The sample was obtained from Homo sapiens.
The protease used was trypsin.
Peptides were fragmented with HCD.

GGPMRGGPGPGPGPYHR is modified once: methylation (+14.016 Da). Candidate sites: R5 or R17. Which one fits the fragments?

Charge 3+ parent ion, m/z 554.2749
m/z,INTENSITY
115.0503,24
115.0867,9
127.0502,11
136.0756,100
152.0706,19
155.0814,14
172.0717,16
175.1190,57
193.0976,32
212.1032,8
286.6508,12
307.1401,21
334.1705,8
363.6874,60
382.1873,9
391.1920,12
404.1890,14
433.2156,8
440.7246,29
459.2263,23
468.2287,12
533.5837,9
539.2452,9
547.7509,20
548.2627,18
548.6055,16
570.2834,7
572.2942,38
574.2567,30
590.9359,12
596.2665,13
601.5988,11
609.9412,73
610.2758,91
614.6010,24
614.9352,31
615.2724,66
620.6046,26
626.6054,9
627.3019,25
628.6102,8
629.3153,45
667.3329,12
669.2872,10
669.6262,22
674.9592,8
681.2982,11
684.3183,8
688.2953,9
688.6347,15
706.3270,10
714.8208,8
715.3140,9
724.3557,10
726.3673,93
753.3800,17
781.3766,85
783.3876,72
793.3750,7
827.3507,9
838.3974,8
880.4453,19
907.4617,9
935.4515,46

It is on R5, making the peptide GGPMR(+14.02)GGPGPGPGPYHR. Fits R5, not R17: y_6 at 726.3673, b_9 at 781.3766 and y_7 at 783.3876.

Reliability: 99%
Peak assignments: 175.12 y_1, 572.29 y_4, 286.65 y_4²⁺, 629.32 y_5, 726.37 y_6, 363.69 y_6²⁺, 783.39 y_7, 880.45 y_8, 440.72 y_8²⁺, 115.05 b_2, 212.10 b_3, 570.28 b_6, 627.30 b_7, 724.36 b_8, 781.38 b_9, 391.19 b_9²⁺, 935.45 b_11, 468.23 b_11²⁺, 610.28 b_7-NH3, 382.19 b_9-H2O²⁺, 459.23 b_11-H2O²⁺, 753.38 a_9, 907.46 a_11, 548.61 prec-NH3³⁺, 155.08 int GP, 136.08 Y immonium